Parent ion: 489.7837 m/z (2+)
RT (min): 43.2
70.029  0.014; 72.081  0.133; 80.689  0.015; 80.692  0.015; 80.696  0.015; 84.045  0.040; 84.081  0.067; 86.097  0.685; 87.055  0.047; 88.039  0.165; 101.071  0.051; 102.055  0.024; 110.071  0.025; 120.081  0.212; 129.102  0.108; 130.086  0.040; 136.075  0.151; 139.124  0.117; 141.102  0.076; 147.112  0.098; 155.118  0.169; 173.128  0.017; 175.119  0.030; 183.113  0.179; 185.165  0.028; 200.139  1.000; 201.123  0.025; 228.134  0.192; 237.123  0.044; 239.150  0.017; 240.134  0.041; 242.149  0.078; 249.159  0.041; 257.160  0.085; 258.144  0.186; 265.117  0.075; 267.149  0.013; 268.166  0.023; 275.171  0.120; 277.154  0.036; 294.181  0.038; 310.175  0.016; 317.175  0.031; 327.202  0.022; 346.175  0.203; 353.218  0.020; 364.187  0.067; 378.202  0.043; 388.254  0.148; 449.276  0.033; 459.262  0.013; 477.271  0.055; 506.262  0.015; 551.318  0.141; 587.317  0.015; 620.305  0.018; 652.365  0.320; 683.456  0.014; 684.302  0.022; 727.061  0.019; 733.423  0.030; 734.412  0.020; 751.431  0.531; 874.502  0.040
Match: NIVTYLQK
Estimated confidence: near certain, 99%
Modifications: none
Mass error: -1.8 ppm
Explained intensity: 80%
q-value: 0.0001
Fragment matches: 72.081 (imm V), 84.045 (imm Q-NH3), 84.081 (imm K-NH3), 86.097 (imm L/I), 87.055 (a1), 101.071 (imm Q), 129.102 (y1-H2O), 130.086 (y1-NH3), 136.075 (imm Y), 147.112 (y1), 173.128 (VT-CO internal), 183.113 (VT-H2O internal), 200.139 (a2), 201.123 (VT internal), 228.134 (b2), 237.123 (TY-CO internal), 242.149 (LQ internal), 249.159 (YL-CO internal), 257.160 (y2-H2O), 258.144 (y2-NH3), 265.117 (TY internal), 275.171 (y2), 277.154 (YL internal), 310.175 (b3-NH3), 327.202 (b3), 346.175 (VTY-H2O internal), 364.187 (VTY internal), 378.202 (TYL internal), 388.254 (y3), 477.271 (IVTY internal), 506.262 (TYLQ internal), 551.318 (y4), 652.365 (y5), 733.423 (y6-H2O), 734.412 (y6-NH3), 751.431 (y6)

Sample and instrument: The sample originates from Schistosoma mansoni. Sample conditions: material: esophageal fragment of adult worm; time: adult, 45 days after mouse infection. Enzymatic digestion was performed using trypsin. What were the spectra measured on? Q Exactive HF.